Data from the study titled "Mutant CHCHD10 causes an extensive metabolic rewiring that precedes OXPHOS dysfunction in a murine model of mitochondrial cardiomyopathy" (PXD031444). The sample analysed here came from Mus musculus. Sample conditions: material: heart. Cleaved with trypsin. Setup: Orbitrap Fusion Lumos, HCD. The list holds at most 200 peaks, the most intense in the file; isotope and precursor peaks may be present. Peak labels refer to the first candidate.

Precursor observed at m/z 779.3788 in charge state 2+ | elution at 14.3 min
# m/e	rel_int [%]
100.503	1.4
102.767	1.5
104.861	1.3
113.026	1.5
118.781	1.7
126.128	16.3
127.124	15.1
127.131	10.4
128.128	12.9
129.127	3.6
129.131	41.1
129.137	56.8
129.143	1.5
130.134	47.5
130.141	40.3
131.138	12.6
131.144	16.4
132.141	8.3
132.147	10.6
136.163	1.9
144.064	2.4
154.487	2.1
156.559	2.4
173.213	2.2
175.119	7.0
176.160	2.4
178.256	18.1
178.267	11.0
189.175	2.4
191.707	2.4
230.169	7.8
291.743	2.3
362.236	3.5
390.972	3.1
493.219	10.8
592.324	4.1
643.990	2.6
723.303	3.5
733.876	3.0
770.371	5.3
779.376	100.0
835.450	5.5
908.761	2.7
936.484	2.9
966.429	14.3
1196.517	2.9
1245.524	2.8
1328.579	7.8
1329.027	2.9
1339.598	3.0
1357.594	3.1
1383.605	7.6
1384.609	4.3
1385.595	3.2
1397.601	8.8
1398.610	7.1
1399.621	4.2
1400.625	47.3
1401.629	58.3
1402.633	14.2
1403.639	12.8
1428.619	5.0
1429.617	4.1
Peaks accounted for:
126.128 → reporter
127.124 → reporter
127.131 → reporter
128.128 → reporter
129.127 → reporter
129.131 → reporter
129.137 → reporter
129.143 → reporter
130.134 → reporter
130.141 → reporter
131.138 → reporter
131.144 → reporter
132.141 → reporter
132.147 → reporter
175.119 → y(1)
362.236 → b(1)
493.219 → y(4)
592.324 → b(3)
723.303 → y(6)
770.371 → precursor-H2O++
779.376 → precursor++
835.450 → b(6)
936.484 → b(7)
966.429 → y(9)
1196.517 → y(11)
Top hit: [TMTpro]-GTEGSVTEC[Carbamidomethyl]ASR
Assignment confidence: 0.99
Other contenders: -
Modified residues: a TMTpro tag on the N-terminus and carbamidomethylation on C9; Calculated mass: 1556.7425 Da; Mass error: +0.3 ppm; Explained intensity: 62%; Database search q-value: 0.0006; Protein: Lysyl oxidase homolog 3 (Loxl3, Q9Z175); Protein positions: 117-128; Organism: Mus musculus; Order not shown by the fragments: T2-E3, G4-V6, C9-S11